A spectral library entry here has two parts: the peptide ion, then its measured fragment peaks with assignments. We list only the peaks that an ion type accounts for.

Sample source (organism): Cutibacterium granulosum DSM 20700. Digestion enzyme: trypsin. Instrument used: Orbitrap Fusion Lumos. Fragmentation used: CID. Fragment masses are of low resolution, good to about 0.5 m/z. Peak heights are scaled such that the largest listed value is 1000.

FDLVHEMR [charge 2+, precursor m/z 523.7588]
175.16 : 76 [y1]
235.04 : 69 [a2]
263.14 : 122 [b2]
306.17 : 403 [y2]
376.19 : 394 [b3]
392.77 : 166 [y6^2]
435.26 : 263 [y3]
436.22 : 49 [y3 M+1]
447.26 : 256 [a4]
475.29 : 105 [b4]
572.27 : 1000 [y4]
573.29 : 270 [y4 M+1]
612.40 : 177 [b5]
671.38 : 365 [y5]
741.37 : 173 [b6]
742.45 : 53 [b6 M+1]
784.43 : 87 [y6]
Estimated probability: 0.99

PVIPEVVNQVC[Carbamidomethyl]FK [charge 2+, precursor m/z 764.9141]
282.24 : 19 [a3]
294.19 : 20 [y2]
310.23 : 218 [b3]
407.28 : 20 [b4]
454.16 : 65 [y3]
518.30 : 26 [b5-18]
553.28 : 48 [y4]
610.47 : 206 [y10^2]
635.46 : 52 [b6]
667.01 : 143 [y11^2]
734.44 : 64 [b7]
735.35 : 29 [b7 M+1]
795.38 : 101 [y6]
796.49 : 23 [y6 M+1]
894.59 : 113 [y7]
895.59 : 30 [y7 M+1]
958.47 : 26 [b9-18]
976.57 : 33 [b9]
993.51 : 23 [y8]
1075.62 : 40 [b10]
1076.72 : 27 [b10 M+1]
1219.71 : 1000 [y10]
1220.70 : 382 [y10 M+1]
Estimated probability: 0.99